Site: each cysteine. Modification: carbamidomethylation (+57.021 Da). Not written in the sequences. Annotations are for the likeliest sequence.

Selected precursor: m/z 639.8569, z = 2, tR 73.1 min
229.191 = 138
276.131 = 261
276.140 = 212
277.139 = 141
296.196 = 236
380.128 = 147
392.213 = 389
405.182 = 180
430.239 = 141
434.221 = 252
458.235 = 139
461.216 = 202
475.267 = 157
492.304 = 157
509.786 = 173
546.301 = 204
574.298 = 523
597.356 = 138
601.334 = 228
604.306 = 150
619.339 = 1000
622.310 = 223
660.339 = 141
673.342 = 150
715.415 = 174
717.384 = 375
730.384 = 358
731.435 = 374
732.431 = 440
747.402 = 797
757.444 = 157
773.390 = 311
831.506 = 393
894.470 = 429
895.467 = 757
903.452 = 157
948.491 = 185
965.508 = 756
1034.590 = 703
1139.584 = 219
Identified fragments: {"y4": 392.213, "y6 +NL": 619.339, "y7 +Q": 747.402, "y8 +F": 894.470, "y9 +A": 965.508, "y6-H2O": 601.334, "b3-H2O": 296.196, "internal AFQN": 461.216}
Possible identities:
1) LSLAFQNLTSGK, probability 0.90
Calculated mass: 1277.6980 Da
Mass error: +1.0 ppm
Explained intensity: 33%
Bonds covered: 5 of 11
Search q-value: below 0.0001
Taxon: Schizosaccharomyces pombe
Residues whose order the peaks leave open: L1-L3, N7-L8, T9-K12

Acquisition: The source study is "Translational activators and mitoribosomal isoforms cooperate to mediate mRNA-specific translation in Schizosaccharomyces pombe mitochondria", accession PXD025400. The sample is from Schizosaccharomyces pombe 927. Experimental condition: material: mitochondria; extract: anti-cMyc immunoprecipitate. Protease: trypsin. Data were collected on timsTOF Pro.